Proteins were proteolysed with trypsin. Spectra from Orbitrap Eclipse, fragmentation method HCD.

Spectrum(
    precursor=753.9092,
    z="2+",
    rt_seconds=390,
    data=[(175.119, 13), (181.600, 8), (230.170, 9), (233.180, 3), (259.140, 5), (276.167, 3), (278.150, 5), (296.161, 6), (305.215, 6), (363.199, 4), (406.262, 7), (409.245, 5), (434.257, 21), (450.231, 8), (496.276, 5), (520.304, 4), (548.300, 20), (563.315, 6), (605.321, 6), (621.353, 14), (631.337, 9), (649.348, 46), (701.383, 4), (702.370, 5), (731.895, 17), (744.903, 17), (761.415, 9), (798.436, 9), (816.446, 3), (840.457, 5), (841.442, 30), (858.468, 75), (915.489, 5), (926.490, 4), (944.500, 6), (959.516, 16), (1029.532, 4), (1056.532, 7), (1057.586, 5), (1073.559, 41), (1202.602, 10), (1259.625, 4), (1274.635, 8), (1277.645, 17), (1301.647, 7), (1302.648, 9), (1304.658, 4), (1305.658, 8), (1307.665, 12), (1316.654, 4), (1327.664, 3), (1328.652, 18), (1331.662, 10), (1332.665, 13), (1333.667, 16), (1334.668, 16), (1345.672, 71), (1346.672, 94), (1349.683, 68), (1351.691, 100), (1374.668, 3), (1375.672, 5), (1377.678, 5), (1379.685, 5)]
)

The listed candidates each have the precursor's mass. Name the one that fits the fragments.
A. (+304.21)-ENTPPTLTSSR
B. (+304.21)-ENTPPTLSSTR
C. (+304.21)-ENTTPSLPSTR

It is B, (+304.21)-ENTPPTLSSTR. Matched b and y ions by option: 12 for A, 14 for B and 9 for C.

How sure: near certain
Assigned peaks: [(175.119, "y1"), (276.167, "y2"), (363.199, "y3"), (450.231, "y4"), (563.315, "y5"), (761.415, "y7"), (858.468, "y8"), (959.516, "y9"), (1073.559, "y10"), (434.257, "b1"), (548.300, "b2"), (649.348, "b3"), (944.500, "b6"), (1057.586, "b7"), (259.140, "y2-NH3"), (840.457, "y8-H2O"), (841.442, "y8-NH3"), (1056.532, "y10-NH3"), (631.337, "b3-H2O"), (926.490, "b6-H2O"), (406.262, "a1"), (520.304, "a2"), (621.353, "a3"), (744.903, "precursor-H2O++"), (278.150, "int TPP-H2O"), (296.161, "int TPP"), (409.245, "int PPTL"), (496.276, "int PPTLS"), (305.215, "intact tag")]